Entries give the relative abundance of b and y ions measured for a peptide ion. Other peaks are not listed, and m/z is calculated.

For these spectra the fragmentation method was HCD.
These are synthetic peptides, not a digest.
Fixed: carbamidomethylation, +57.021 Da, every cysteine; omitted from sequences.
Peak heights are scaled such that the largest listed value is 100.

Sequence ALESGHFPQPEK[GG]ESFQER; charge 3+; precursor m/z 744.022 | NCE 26
* 175.119 6% <y1>
* 185.128 33% <b2>
* 304.162 4% <y2>
* 314.171 8% <b3>
* 432.220 7% <y3>
* 484.235 11% <b9²⁺>
* 519.254 19% <y7²⁺>
* 579.289 10% <y4>
* 583.775 3% <y8²⁺>
* 595.283 9% <b6>
* 597.283 4% <b11²⁺>
* 632.302 100% <y9²⁺>
* 666.321 30% <y5>
* 718.352 11% <b12²⁺>
* 742.352 28% <b7>
* 744.857 26% <y11²⁺>
* 782.873 5% <b13²⁺>
* 795.363 48% <y6>
* 818.392 15% <y12²⁺>
* 839.405 4% <b8>
* 886.921 8% <y13²⁺>
* 915.432 10% <y14²⁺>
* 958.948 43% <y15²⁺>
* 967.463 62% <b9>
* 1023.469 63% <y16²⁺>
* 1028.474 3% <b17²⁺>
* 1037.501 25% <y7>
* 1166.544 7% <y8>
* 1193.559 11% <b11>
* 1263.596 27% <y9>
* 1488.708 9% <y11>

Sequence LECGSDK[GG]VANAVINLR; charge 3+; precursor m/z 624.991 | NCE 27
* 175.119 6% <y1>
* 243.134 44% <b2>
* 288.203 4% <y2>
* 307.703 3% <y5²⁺>
* 402.246 25% <y3>
* 403.165 12% <b3>
* 502.229 8% <b8²⁺>
* 515.330 100% <y4>
* 537.748 5% <b9²⁺>
* 547.218 3% <b5>
* 594.769 7% <b10²⁺>
* 614.398 74% <y5>
* 630.288 14% <b11²⁺>
* 662.245 11% <b6>
* 663.878 4% <y11²⁺>
* 679.822 3% <b12²⁺>
* 685.436 49% <y6>
* 707.394 5% <y12²⁺>
* 735.905 15% <y13²⁺>
* 799.478 62% <y7>
* 815.920 74% <y14²⁺>
* 870.516 59% <y8>
* 880.441 17% <y15²⁺>
* 904.383 13% <b7>
* 969.584 12% <y9>
* 1003.451 10% <b8>
* 1074.488 8% <b9>
* 1188.531 3% <b10>
* 1211.722 3% <y10>

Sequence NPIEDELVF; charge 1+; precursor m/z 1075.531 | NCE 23
* 212.103 1% <b2>
* 325.187 7% <b3>
* 454.230 11% <b4>
* 569.257 10% <b5>
* 698.299 39% <b6>
* 751.351 2% <y6>
* 811.383 85% <b7>
* 864.435 1% <y7>
* 910.452 100% <b8>
* 961.488 4% <y8>

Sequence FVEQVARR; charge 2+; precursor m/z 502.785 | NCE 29
* 175.119 100% <y1>
* 247.144 71% <b2>
* 315.196 79% <y5²⁺>
* 376.187 15% <b3>
* 379.717 41% <y6²⁺>
* 402.257 6% <y3>
* 429.251 29% <y7²⁺>
* 501.326 13% <y4>
* 504.245 17% <b4>
* 629.384 15% <y5>
* 830.452 71% <b7>

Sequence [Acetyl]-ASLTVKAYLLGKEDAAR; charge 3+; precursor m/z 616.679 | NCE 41
* 175.119 30% <y1>
* 201.087 19% <b2>
* 246.156 5% <y2>
* 314.171 15% <b3>
* 317.193 65% <y3>
* 345.182 8% <y6²⁺>
* 373.693 10% <y7²⁺>
* 415.219 19% <b4>
* 432.220 33% <y4>
* 486.777 4% <y9²⁺>
* 514.287 3% <b5>
* 561.263 55% <y5>
* 568.309 6% <y10²⁺>
* 603.828 7% <y11²⁺>
* 667.875 15% <y12²⁺>
* 689.358 15% <y6>
* 713.419 22% <b7>
* 717.409 2% <y13²⁺>
* 746.379 100% <y7>
* 767.933 2% <y14²⁺>
* 859.463 52% <y8>
* 876.483 9% <b8>
* 972.547 27% <y9>
* 1135.611 26% <y10>
* 1206.648 23% <y11>
* 1334.743 6% <y12>
* 1673.911 1% <b16>

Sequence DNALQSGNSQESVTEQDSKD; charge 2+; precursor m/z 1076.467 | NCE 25
* 230.077 35% <b2>
* 262.140 10% <y2>
* 301.114 100% <b3>
* 349.172 24% <y3>
* 414.198 42% <b4>
* 464.199 29% <y4>
* 542.257 18% <b5>
* 592.257 32% <y5>
* 629.289 13% <b6>
* 686.310 4% <b7>
* 721.300 33% <y6>
* 800.353 7% <b8>
* 822.348 86% <y7>
* 869.872 14% <y16²⁺>
* 887.385 10% <b9>
* 921.416 19% <y8>
* 926.414 12% <y17²⁺>
* 961.932 5% <y18²⁺>
* 1008.448 36% <y9>
* 1015.444 5% <b10>
* 1137.491 22% <y10>
* 1144.487 7% <b11>
* 1265.549 6% <y11>
* 1330.587 8% <b13>
* 1352.581 14% <y12>
* 1466.624 7% <y13>
* 1523.646 20% <y14>
* 1610.678 28% <y15>
* 1738.736 7% <y16>

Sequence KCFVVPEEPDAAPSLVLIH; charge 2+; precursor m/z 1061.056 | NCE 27
* 156.077 27% <y1>
* 269.161 13% <y2>
* 289.133 6% <b2>
* 382.245 10% <y3>
* 436.201 4% <b3>
* 481.313 3% <y4>
* 535.270 18% <b4>
* 594.397 1% <y5>
* 634.338 100% <b5>
* 672.319 1% <b12²⁺>
* 731.391 2% <b6>
* 744.391 4% <y14²⁺>
* 764.361 2% <b14²⁺>
* 778.482 13% <y7>
* 793.925 2% <y15²⁺>
* 820.903 6% <b15²⁺>
* 849.519 3% <y8>
* 860.433 4% <b7>
* 870.437 14% <b16²⁺>
* 920.556 6% <y9>
* 926.979 9% <b17²⁺>
* 983.521 5% <b18²⁺>
* 989.476 14% <b8>
* 997.009 1% <y18²⁺>
* 1132.636 16% <y11>
* 1201.556 3% <b10>
* 1261.679 2% <y12>
* 1272.593 1% <b11>
* 1343.630 6% <b12>
* 1487.774 23% <y14>
* 1586.842 1% <y15>

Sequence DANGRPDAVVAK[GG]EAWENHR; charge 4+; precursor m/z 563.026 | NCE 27
* 175.119 3% <y1>
* 187.071 16% <b2>
* 301.114 2% <b3>
* 312.178 2% <y2>
* 399.180 1% <b8²⁺>
* 406.694 2% <y6²⁺>
* 418.871 2% <y9³⁺>
* 426.221 5% <y3>
* 448.715 2% <b9²⁺>
* 451.893 9% <y10³⁺>
* 471.215 2% <y7²⁺>
* 484.916 2% <y11³⁺>
* 498.249 2% <b10²⁺>
* 508.595 1% <y12³⁺>
* 514.237 2% <b5>
* 555.263 5% <y4>
* 579.289 2% <y14³⁺>
* 592.284 9% <y8²⁺>
* 611.290 2% <b6>
* 627.802 27% <y9²⁺>
* 631.322 2% <y15³⁺>
* 650.329 33% <y16³⁺>
* 677.337 40% <y10²⁺>
* 688.344 100% <y17³⁺>
* 692.328 9% <b18³⁺>
* 726.317 2% <b7>
* 726.871 3% <y11²⁺>
* 741.343 7% <y5>
* 762.389 3% <y12²⁺>
* 797.354 11% <b8>
* 812.380 7% <y6>
* 868.429 3% <y14²⁺>
* 896.422 9% <b9>
* 941.422 5% <y7>
* 1254.597 1% <y9>